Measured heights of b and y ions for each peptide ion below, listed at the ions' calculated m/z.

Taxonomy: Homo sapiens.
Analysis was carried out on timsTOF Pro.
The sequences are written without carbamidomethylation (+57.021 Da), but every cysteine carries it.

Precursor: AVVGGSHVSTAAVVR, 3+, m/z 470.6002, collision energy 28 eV
	444.2929 : 0.74 = y4
	470.2722 : 0.35 = y9²⁺
	471.2562 : 0.32 = b6
	515.3300 : 0.43 = y5
	519.2723 : 0.28 = b12²⁺
	542.2989 : 0.45 = y11²⁺
	570.8096 : 0.70 = y12²⁺
	616.3777 : 0.36 = y6
	620.3439 : 1.00 = y13²⁺
	703.4097 : 0.64 = y7
	794.4155 : 0.40 = b9
	802.4781 : 0.81 = y8
	939.5370 : 0.44 = y9
	1140.6119 : 0.32 = y12

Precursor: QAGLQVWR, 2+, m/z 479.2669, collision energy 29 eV
	361.1983 : 0.35 = y2
	460.2667 : 0.04 = y3
	588.3253 : 1.00 = y4
	597.3355 : 0.42 = b6
	701.4093 : 0.36 = y5
	758.4308 : 0.81 = y6
	829.4679 : 0.35 = y7

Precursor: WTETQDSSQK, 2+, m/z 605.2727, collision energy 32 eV
	449.2354 : 0.50 = y4
	564.2624 : 0.67 = y5
	793.3687 : 0.58 = y7
	922.4113 : 0.57 = y8
	935.3741 : 0.35 = b8
	1023.4589 : 1.00 = y9

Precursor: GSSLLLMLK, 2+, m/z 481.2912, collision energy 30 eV
	391.2374 : 0.51 = y3
	504.3214 : 0.65 = y4
	571.3450 : 0.62 = b6
	617.4055 : 1.00 = y5
	730.4896 : 0.36 = y6
	817.5215 : 0.41 = y7

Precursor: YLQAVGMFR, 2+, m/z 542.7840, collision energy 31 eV
	277.1547 : 0.64 = b2
	405.2133 : 0.52 = b3
	453.2278 : 0.08 = y3
	476.2504 : 0.13 = b4
	510.2493 : 0.54 = y4
	609.3177 : 0.16 = y5
	680.3549 : 1.00 = y6
	808.4134 : 0.48 = y7
	921.4975 : 0.16 = y8

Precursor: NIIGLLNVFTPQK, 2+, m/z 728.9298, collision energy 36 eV
	372.2242 : 0.61 = y3
	398.2398 : 0.74 = b4
	473.2718 : 1.00 = y4
	511.3239 : 0.65 = b5
	620.3402 : 0.60 = y5
	624.4079 : 0.41 = b6
	719.4086 : 0.43 = y6
	738.4509 : 0.50 = b7
	833.4516 : 0.45 = y7
	946.5356 : 0.46 = y8
	1116.6411 : 0.18 = y10
	1229.7252 : 0.57 = y11

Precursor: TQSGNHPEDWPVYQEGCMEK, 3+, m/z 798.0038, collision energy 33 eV
	407.1959 : 1.00 = y3
	483.6992 : 0.59 = b9²⁺
	522.7099 : 0.70 = y8²⁺
	567.2265 : 0.28 = y4
	576.7389 : 0.79 = b10²⁺
	620.7704 : 0.69 = y10²⁺
	624.2480 : 0.24 = y5
	625.2653 : 0.65 = b11²⁺
	625.2689 : 0.60 = b6
	674.7994 : 0.48 = b12²⁺
	713.8101 : 0.47 = y11²⁺
	722.3217 : 0.64 = b7
	753.2906 : 0.87 = y6
	756.3311 : 0.54 = b13²⁺
	881.3492 : 0.52 = y7
	884.3713 : 0.32 = y14²⁺
	884.8817 : 0.53 = b15²⁺
	966.3912 : 0.48 = b9
	993.4078 : 0.47 = b17²⁺
	1044.4125 : 0.41 = y8
	1081.9490 : 0.51 = y18²⁺
	1143.4810 : 0.33 = y9
	1152.4705 : 0.26 = b10
	1240.5337 : 0.42 = y10
	1249.5232 : 0.23 = b11
	1348.5917 : 0.21 = b12

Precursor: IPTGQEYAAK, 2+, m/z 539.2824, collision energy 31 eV
	289.1870 : 0.07 = y3
	312.1918 : 0.08 = b3
	452.2504 : 0.08 = y4
	497.2718 : 0.06 = b5
	581.2930 : 0.15 = y5
	626.3144 : 0.07 = b6
	709.3516 : 0.06 = y6
	766.3730 : 0.29 = y7
	789.3777 : 0.07 = b7
	860.4149 : 0.06 = b8
	867.4207 : 1.00 = y8
	931.4520 : 0.02 = b9
	964.4734 : 0.15 = y9

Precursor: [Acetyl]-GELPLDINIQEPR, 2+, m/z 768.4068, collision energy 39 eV
	229.0819 : 1.00 = b2
	272.1717 : 0.40 = y2
	342.1660 : 0.38 = b3
	401.2143 : 0.29 = y3
	529.2729 : 0.34 = y4
	552.3028 : 0.38 = b5
	642.3569 : 0.32 = y5
	756.3999 : 0.37 = y6
	780.4138 : 0.26 = b7
	869.4839 : 0.59 = y7
	984.5109 : 0.27 = y8
	1097.5950 : 0.35 = y9
	1194.6477 : 0.69 = y10
	1307.7318 : 0.12 = y11

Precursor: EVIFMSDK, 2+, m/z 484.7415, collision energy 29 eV
	349.1718 : 0.35 = y3
	480.2122 : 0.59 = y4
	489.2708 : 0.32 = b4
	627.2807 : 1.00 = y5
	740.3647 : 0.56 = y6
	839.4332 : 0.31 = y7

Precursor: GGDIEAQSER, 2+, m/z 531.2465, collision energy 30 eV
	391.1936 : 0.37 = y3
	472.2038 : 0.45 = b5
	519.2521 : 0.41 = y4
	590.2892 : 0.31 = y5
	719.3318 : 1.00 = y6
	832.4159 : 0.41 = y7
	947.4429 : 0.11 = y8

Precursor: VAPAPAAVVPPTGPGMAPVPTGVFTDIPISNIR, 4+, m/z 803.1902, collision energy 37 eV
	339.2027 : 0.50 = b4
	507.2926 : 0.53 = b6
	578.3297 : 0.95 = b7
	602.3621 : 0.71 = y5
	677.3981 : 0.81 = b8
	699.4148 : 0.78 = y6
	765.4197 : 0.68 = y14²⁺
	776.4665 : 0.74 = b9
	812.4988 : 0.90 = y7
	927.5258 : 1.00 = y8
	1028.5735 : 0.74 = y9
	1175.6418 : 0.60 = y10
	1225.6940 : 0.50 = b14
	1274.7103 : 0.70 = y11
	1331.7318 : 0.36 = y12

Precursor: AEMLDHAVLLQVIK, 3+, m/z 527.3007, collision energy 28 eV
	384.6709 : 1.00 = b7²⁺
	487.3239 : 0.77 = y4
	568.3453 : 0.87 = y10²⁺
	600.4079 : 0.91 = y5
	624.8873 : 0.55 = y11²⁺
	690.4076 : 0.85 = y12²⁺
	697.2974 : 0.71 = b6
	713.4920 : 0.45 = y6
	754.9289 : 0.75 = y13²⁺
	768.3345 : 0.51 = b7
	812.5604 : 0.09 = y7
	867.4029 : 0.74 = b8
	1020.6564 : 0.61 = y9

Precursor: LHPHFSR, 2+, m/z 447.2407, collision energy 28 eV
	251.1503 : 0.86 = b2
	262.1510 : 1.00 = y2
	409.2194 : 0.56 = y3
	546.2783 : 0.62 = y4
	643.3311 : 0.90 = y5